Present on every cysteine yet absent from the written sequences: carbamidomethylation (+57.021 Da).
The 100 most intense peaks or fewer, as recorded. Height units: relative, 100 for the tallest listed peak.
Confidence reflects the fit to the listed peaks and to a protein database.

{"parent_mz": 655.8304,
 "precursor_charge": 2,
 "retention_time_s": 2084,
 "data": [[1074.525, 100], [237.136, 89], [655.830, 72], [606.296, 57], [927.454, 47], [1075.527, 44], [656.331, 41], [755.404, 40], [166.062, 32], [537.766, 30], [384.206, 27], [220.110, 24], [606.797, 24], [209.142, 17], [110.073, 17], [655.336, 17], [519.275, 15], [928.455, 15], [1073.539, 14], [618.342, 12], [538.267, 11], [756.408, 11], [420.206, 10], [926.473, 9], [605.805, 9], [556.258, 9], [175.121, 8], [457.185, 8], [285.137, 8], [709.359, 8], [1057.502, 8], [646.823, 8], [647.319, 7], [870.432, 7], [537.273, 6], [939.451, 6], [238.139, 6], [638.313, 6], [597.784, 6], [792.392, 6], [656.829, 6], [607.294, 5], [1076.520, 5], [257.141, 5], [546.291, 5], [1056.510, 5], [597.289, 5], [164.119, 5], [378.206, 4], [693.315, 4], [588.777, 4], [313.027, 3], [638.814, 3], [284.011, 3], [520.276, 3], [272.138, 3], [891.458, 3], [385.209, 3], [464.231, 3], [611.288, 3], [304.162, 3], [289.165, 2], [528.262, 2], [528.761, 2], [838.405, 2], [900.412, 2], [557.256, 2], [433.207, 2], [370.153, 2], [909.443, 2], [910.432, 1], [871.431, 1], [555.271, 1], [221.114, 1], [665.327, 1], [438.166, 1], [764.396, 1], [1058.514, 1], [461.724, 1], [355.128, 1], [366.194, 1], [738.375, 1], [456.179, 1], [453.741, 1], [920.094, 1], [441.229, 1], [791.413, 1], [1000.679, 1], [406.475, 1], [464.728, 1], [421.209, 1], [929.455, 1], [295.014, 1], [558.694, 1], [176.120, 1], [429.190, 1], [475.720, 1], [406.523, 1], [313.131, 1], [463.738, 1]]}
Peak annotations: 110.073 immonium H, 175.121 y1, 209.142 a2, 237.136 b2, 238.139 b2 isotope, 257.141 internal HF-28, 272.138 y2-17, 285.137 internal HF, 289.165 y2, 366.194 b3-18, 378.206 y6^2+, 384.206 b3, 385.209 b3 isotope, 420.206 y3, 421.209 y3 isotope, 441.229 b4, 457.185 internal HFGN[Deamidated], 464.231 y8^2+, 464.728 y8^2+ isotope, 519.275 y4, 520.276 y4 isotope, 528.262 a5, 537.766 y9^2+, 538.267 y9^2+ isotope, 556.258 b5, 557.256 b5 isotope, 597.784 y10-17^2+, 606.296 y10^2+, 606.797 y10^2+ isotope, 607.294 y10^2+ 2nd isotope, 618.342 y5, 646.823 precursor-18^2+, 647.319 precursor-18^2+ isotope, 655.830 precursor^2+, 656.331 precursor^2+ isotope, 656.829 precursor^2+ 2nd isotope, 693.315 b6, 738.375 y6-17, 755.404 y6, 756.408 y6 isotope, 764.396 a7, 792.392 b7, 870.432 y7, 871.431 y7 isotope, 891.458 b8, 910.432 y8-17, 927.454 y8, 928.455 y8 isotope, 929.455 y8 2nd isotope, 1057.502 y9-17, 1058.514 y9-17 isotope, 1074.525 y9, 1075.527 y9 isotope
Interpretation: VHFGN[Deamidated]HVVMNR
Assignment confidence: near certain, 99%
Other contenders: n/a
Elemental formula: C57H87N19O15S
Theoretical neutral mass: 1309.6350 Da
Share of listed intensity explained: 80%
Bonds covered: 10 of 10
Species: Homo sapiens
Order not shown by the fragments: none

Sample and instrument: Taxonomy: Homo sapiens. Proteolysis: trypsin. For these spectra the fragmentation method was HCD.